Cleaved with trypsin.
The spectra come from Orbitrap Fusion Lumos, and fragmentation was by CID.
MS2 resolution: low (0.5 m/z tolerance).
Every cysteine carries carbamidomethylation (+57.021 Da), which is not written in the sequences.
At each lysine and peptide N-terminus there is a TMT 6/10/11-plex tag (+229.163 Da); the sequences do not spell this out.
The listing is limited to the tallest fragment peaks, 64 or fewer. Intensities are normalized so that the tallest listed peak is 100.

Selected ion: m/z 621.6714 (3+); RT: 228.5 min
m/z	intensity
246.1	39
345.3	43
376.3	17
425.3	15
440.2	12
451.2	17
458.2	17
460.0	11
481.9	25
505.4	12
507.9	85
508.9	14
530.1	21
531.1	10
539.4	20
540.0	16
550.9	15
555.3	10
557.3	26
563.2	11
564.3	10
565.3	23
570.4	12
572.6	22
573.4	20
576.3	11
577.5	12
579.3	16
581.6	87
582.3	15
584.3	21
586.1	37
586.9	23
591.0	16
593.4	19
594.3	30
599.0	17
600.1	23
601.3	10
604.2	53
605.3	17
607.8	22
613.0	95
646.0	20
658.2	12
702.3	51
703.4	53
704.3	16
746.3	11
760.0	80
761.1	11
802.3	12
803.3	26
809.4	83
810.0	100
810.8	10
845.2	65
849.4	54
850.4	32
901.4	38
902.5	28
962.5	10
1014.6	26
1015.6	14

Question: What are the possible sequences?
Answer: DLVTGGELFEDIVAR
Certainty: very strong
Runners-up: none found

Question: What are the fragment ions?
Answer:
m/z 246.1: y2
m/z 345.3: y3
m/z 425.3: y7++
m/z 451.2: b7++
m/z 458.2: b2 or y4
m/z 481.9: y8++
m/z 507.9: b8++
m/z 539.4: b3-H2O
m/z 555.3: y5-H2O
m/z 557.3: b3
m/z 573.4: y5
m/z 581.6: b9++
m/z 646.0: b10++
m/z 702.3: y6
m/z 703.4: y13++ or b11++
m/z 760.0: y14++ or b12++
m/z 809.4: b13++
m/z 845.2: b14++
m/z 849.4: y7
m/z 850.4: y7 M+1
m/z 901.4: b7
m/z 902.5: b7 M+1
m/z 962.5: y8
m/z 1014.6: b8
m/z 1015.6: b8 M+1